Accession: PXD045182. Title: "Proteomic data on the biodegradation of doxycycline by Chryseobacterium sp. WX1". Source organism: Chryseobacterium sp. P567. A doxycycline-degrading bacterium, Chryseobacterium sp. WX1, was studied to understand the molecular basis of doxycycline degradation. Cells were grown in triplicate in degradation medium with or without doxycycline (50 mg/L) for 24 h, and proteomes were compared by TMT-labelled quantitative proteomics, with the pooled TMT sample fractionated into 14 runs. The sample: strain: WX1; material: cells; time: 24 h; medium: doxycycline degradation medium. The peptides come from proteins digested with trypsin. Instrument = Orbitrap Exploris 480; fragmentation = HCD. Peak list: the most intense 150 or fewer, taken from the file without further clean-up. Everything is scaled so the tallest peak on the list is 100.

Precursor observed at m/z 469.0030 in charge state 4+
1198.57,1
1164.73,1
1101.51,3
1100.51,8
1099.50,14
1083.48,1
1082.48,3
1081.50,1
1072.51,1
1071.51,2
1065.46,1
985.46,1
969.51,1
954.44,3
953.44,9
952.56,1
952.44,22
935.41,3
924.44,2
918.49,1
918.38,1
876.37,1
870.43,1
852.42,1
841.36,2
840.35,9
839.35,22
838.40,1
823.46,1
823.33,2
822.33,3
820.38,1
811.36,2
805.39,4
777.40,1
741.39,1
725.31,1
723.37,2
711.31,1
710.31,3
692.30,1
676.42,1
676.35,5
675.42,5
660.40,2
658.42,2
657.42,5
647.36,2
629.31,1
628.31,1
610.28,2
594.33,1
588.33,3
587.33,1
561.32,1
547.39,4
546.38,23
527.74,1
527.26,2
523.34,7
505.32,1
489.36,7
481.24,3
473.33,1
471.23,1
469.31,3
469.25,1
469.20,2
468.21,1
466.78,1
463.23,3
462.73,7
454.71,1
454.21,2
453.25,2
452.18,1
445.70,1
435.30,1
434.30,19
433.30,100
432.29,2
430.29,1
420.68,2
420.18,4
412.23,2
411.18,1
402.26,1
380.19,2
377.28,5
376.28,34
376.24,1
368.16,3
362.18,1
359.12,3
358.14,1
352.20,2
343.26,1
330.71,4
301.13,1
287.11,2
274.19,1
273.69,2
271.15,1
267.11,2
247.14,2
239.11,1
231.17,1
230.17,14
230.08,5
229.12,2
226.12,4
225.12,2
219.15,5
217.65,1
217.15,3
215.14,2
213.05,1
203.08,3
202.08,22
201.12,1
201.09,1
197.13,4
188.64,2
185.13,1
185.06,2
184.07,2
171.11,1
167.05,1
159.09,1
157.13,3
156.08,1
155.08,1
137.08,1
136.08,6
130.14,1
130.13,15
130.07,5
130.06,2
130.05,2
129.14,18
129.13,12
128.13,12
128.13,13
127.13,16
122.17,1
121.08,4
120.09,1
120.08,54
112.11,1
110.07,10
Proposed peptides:
  NDELTHEIFVELGK(tmt): 99%
Modifications: a TMT 6/10/11-plex tag on K14
Molecular formula: C81[13C]4H134N19[15N]O27
Precursor error: -0.2 ppm
Share of listed intensity explained: 76%
Backbone bonds with an ion: 10 of 13
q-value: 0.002
Neutral mass: 1871.983 Da
Residues whose order the peaks leave open: N1-D2, L4-H6
Marked peaks:
* 376.28 = y1 +K(tmt)
* 188.64 = y1++
* 433.30 = y2 +G
* 217.15 = y2++
* 546.38 = y3 +L
* 273.69 = y3++
* 675.42 = y4 +E
* 230.08 = b2 +ND
* 359.12 = b3 +E
* 710.31 = b6 +LTH
* 839.35 = b7 +E
* 420.18 = b7++
* 952.44 = b8 +I
* 1099.50 = b9 +F
* 1198.57 = b10 +V
* 657.42 = y4-H2O
* 213.05 = b2-NH3
* 692.30 = b6-H2O
* 822.33 = b7-NH3
* 411.18 = b7-H2O++
* 935.41 = b8-NH3
* 1081.50 = b9-H2O
* 1082.48 = b9-NH3
* 811.36 = a7
* 924.44 = a8
* 1071.51 = a9
* 171.11 = int LG
* 197.13 = int LT-H2O
* 201.12 = int VE-CO
* 215.14 = int LT
* 219.15 = int FV-CO
* 229.12 = int VE
* 239.11 = int TH
* 247.14 = int FV
* 267.11 = int HE
* 352.20 = int LTH
* 362.18 = int HEI-H2O
* 368.16 = int THE
* 380.19 = int HEI
* 481.24 = int ELTH
* 527.26 = int HEIF
* 110.07 = immonium H
* 120.08 = immonium F
* 230.17 = intact tag
* 127.13 = reporter ion
* 128.13 = reporter ion
* 128.13 = reporter ion
* 129.13 = reporter ion
* 129.14 = reporter ion
* 130.13 = reporter ion
* 130.14 = reporter ion
* 121.08 = immonium F isotope
* 217.65 = y2++ isotope
* 231.17 = intact tag isotope
* 274.19 = y3++ isotope
* 377.28 = y1 isotope
* 420.68 = b7++ isotope
* 434.30 = y2 isotope
* 435.30 = y2 2nd isotope
* 547.39 = y3 isotope
* 658.42 = y4-H2O isotope
* 676.42 = y4 isotope
* 711.31 = b6 isotope
* 823.33 = b7-NH3 isotope
* 840.35 = b7 isotope
* 841.36 = b7 2nd isotope
* 953.44 = b8 isotope
* 954.44 = b8 2nd isotope
* 1072.51 = a9 isotope
* 1083.48 = b9-NH3 isotope
* 1100.51 = b9 isotope
* 1101.51 = b9 2nd isotope